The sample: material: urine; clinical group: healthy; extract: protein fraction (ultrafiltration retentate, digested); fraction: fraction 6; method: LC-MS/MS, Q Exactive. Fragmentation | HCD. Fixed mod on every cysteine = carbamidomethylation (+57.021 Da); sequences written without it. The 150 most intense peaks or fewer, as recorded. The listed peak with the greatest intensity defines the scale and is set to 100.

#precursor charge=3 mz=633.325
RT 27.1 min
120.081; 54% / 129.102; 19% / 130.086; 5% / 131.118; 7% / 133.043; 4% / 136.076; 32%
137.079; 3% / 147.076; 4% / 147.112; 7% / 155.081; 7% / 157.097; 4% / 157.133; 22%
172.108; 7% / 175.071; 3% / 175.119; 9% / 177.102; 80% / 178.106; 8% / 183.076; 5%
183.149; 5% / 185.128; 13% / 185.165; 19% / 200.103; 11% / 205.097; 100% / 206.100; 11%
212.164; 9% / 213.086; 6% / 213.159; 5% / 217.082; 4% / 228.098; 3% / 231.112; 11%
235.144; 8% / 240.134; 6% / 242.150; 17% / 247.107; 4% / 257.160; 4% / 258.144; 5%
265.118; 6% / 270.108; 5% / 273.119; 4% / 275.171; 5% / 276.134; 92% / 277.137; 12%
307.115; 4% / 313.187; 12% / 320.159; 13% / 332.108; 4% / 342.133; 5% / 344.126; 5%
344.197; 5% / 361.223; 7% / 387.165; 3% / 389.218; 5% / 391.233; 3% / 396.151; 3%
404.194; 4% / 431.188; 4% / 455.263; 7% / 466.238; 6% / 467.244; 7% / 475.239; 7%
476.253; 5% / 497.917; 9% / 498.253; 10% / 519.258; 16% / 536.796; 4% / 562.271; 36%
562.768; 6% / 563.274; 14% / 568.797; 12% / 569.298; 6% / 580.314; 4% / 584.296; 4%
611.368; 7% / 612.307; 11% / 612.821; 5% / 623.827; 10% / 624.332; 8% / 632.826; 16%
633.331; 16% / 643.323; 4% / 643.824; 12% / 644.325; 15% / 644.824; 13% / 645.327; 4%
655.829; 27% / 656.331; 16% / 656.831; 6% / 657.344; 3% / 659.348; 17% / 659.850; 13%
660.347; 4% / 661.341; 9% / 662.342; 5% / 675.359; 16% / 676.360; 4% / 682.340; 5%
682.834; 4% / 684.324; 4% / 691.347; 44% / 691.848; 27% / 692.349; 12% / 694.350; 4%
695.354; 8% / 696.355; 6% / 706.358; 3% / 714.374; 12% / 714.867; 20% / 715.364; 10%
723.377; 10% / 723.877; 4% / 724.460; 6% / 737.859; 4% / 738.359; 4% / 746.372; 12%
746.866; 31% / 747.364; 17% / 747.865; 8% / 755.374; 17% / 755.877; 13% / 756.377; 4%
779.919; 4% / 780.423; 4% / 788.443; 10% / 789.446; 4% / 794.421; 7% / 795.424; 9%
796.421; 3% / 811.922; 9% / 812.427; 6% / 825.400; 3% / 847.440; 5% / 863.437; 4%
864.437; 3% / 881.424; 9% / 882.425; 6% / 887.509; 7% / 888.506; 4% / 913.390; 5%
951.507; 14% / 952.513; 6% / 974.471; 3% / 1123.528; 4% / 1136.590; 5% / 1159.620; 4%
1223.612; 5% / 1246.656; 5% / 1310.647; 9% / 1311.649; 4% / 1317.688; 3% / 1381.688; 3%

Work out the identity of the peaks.
y(1)+	147.112
y(2)+	275.171
y(4)+	519.258
y(5)+	675.359
y(6)+	788.443
y(7)+	951.507
y(7)++	476.253
y(9)+	1136.590
y(9)++	568.797
y(10)++	612.307
y(11)+	1310.647
y(11)++	655.829
y(12)+	1381.688
y(12)++	691.347
y(13)++	755.374
y(14)++	811.922
y(15)++	847.440
b(2)+	205.097
b(3)+	276.134
b(4)+	389.218
b(12)+	1223.612
y(1)-H2O+	129.102
y(1)-NH3+	130.086
y(2)-H2O+	257.160
y(2)-NH3+	258.144
y(3)-H2O+	404.194
y(4)-CH4SO+	455.263
y(7)-CH4SO+	887.509
y(9)-CH4SO++	536.796
y(10)-CH4SO+	1159.620
y(10)-CH4SO++	580.314
y(11)-CH4SO+	1246.656
y(11)-CH4SO++	623.827
y(12)-CH4SO+	1317.688
y(12)-CH4SO++	659.348
y(12)-H2O++	682.340
y(13)-CH4SO++	723.377
y(13)-H2O++	746.372
y(13)-NH3++	746.866
y(14)-CH4SO++	779.919
a(2)+	177.102
a(4)+	361.223
internal SS-CO	147.076
internal AL-CO	157.133
internal QA-CO	172.108
internal SS	175.071
internal AL	185.128
internal QA	200.103
internal LQ	242.150
internal SGQ	273.119
internal ALQ	313.187
F immonium	120.081
Y immonium	136.076
Y immonium iso1	137.079
a(2)+ iso1	178.106
b(2)+ iso1	206.100
b(3)+ iso1	277.137
y(9)++ iso1	569.298
y(11)-CH4SO++ iso1	624.332
y(11)++ iso1	656.331
y(11)++ iso2	656.831
y(12)-CH4SO++ iso1	659.850
y(12)-CH4SO++ iso2	660.347
y(5)+ iso1	676.360
y(12)++ iso1	691.848
y(12)++ iso2	692.349
y(13)-CH4SO++ iso1	723.877
y(13)-NH3++ iso1	747.364
y(13)-NH3++ iso2	747.865
y(13)++ iso1	755.877
y(13)++ iso2	756.377
y(14)-CH4SO++ iso1	780.423
y(6)+ iso1	789.446
y(14)++ iso1	812.427
y(7)-CH4SO+ iso1	888.506
y(7)+ iso1	952.513
y(11)+ iso1	1311.649

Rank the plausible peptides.
GFALQASSGQYIRPM[Oxidation]QK (confident)

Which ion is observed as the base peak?
The peak at m/z 205.097 is assigned to b(2)+, which represents the first 2 residues (GF), charge 1+.

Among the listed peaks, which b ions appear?
b2, b3, b4 and b12.